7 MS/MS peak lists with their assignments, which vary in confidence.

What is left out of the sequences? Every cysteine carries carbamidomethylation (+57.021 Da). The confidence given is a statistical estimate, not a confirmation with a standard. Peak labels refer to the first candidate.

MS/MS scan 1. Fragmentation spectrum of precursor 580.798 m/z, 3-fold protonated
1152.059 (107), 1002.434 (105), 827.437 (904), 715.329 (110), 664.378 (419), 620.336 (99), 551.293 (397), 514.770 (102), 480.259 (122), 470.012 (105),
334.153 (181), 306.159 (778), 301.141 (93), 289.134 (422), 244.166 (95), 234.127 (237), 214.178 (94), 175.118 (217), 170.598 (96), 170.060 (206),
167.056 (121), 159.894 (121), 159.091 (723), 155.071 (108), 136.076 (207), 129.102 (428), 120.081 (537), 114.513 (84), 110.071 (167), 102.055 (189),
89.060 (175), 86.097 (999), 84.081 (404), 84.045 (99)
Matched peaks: nothing assigned
Proposed peptide: not identified

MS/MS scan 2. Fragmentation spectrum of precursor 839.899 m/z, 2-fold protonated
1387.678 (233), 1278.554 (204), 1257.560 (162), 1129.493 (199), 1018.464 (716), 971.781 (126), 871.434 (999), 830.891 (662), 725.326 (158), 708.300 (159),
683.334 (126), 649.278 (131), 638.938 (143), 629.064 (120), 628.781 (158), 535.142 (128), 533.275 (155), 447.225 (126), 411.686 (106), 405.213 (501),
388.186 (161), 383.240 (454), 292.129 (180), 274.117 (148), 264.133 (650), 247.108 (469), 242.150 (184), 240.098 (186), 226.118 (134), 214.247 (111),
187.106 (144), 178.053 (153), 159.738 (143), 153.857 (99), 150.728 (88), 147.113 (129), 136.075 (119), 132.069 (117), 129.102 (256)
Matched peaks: nothing assigned
Proposed peptide: no reliable match

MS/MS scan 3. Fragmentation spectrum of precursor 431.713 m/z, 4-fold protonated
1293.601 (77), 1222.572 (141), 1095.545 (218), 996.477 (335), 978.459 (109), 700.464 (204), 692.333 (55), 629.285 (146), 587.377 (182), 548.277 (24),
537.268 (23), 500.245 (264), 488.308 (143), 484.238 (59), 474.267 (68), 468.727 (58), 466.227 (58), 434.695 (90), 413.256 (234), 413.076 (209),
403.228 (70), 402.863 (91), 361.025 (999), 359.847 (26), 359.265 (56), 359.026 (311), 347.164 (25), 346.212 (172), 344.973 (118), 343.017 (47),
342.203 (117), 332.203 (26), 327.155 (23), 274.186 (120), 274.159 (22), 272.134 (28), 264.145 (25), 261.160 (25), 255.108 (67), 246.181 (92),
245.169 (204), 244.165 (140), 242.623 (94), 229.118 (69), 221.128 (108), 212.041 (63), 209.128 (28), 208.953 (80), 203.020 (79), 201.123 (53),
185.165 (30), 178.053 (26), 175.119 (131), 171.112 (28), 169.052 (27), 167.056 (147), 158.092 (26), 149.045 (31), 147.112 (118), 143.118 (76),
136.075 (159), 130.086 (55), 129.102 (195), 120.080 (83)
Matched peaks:
120.08,imm. F
129.10,y1-H2O
130.09,y1-NH3
143.12,a2
147.11,y1
171.11,b2
274.16,y5++
548.28,y9++
629.29,b6
1095.55,y9
Proposed peptide: LGNTENWNTFDIATK
Estimated confidence: unlikely, 25%

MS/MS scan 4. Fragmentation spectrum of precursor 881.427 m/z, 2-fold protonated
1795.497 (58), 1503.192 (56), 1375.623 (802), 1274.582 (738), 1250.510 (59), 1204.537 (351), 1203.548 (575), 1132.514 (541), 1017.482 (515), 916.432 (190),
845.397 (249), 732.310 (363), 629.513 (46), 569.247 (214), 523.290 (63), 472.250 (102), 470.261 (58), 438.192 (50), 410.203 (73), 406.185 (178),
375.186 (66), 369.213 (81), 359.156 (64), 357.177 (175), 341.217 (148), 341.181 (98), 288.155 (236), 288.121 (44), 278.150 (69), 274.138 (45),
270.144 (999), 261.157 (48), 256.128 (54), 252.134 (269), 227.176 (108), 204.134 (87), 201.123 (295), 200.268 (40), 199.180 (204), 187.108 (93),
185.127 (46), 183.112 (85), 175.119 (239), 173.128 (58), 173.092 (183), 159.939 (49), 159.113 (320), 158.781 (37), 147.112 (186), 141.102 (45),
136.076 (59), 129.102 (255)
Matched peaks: nothing assigned
Proposed peptide: no peptide assigned

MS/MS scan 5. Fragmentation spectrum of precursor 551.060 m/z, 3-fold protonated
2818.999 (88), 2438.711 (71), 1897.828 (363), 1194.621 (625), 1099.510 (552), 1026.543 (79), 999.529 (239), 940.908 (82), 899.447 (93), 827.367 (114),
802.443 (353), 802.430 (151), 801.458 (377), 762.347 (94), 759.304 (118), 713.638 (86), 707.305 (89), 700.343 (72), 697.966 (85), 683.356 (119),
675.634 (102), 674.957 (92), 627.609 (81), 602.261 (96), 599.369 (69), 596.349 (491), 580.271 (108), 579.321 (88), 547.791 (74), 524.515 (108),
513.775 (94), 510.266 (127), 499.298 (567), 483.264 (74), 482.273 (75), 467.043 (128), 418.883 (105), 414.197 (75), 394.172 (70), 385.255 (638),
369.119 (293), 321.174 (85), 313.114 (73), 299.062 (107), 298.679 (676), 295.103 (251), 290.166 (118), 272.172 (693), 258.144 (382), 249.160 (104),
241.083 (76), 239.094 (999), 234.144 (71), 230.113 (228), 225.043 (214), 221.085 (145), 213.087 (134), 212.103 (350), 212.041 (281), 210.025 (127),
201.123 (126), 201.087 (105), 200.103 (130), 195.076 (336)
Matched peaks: nothing assigned
Proposed peptide: no peptide assigned

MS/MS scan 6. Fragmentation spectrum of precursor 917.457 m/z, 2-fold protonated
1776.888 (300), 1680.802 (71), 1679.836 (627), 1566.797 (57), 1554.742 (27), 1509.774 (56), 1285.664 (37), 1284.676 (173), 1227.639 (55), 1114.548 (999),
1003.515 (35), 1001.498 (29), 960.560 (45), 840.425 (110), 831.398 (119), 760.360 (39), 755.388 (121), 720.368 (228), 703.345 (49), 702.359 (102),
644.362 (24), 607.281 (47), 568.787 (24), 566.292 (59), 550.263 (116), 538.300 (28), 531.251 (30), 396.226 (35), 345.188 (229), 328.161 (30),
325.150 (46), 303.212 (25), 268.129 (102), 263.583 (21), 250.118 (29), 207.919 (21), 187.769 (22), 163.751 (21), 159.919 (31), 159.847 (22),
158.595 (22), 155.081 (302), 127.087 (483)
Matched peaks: nothing assigned
Proposed peptide: unassigned

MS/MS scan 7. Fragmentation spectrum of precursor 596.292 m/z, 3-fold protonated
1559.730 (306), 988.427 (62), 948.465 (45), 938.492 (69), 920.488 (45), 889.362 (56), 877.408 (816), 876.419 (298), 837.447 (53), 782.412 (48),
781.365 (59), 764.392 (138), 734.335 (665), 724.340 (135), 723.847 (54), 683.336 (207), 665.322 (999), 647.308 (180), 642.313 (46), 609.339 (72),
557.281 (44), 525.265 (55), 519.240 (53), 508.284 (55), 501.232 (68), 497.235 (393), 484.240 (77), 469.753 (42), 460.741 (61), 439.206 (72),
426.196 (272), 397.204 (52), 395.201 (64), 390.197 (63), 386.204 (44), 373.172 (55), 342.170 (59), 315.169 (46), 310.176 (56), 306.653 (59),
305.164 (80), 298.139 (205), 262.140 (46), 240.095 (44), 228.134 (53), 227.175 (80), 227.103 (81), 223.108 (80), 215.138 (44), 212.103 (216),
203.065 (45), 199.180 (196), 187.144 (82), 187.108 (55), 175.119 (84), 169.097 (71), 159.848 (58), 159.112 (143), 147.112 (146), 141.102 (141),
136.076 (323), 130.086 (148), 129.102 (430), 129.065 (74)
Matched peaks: nothing assigned
Proposed peptide: none found

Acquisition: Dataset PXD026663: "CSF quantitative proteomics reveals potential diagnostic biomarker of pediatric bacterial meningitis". Source organism: Homo sapiens. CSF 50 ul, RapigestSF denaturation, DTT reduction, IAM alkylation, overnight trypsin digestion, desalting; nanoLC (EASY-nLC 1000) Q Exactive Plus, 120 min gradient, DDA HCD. The digesting enzyme was trypsin. The software merged each recognised isotope cluster into one peak at charge 1.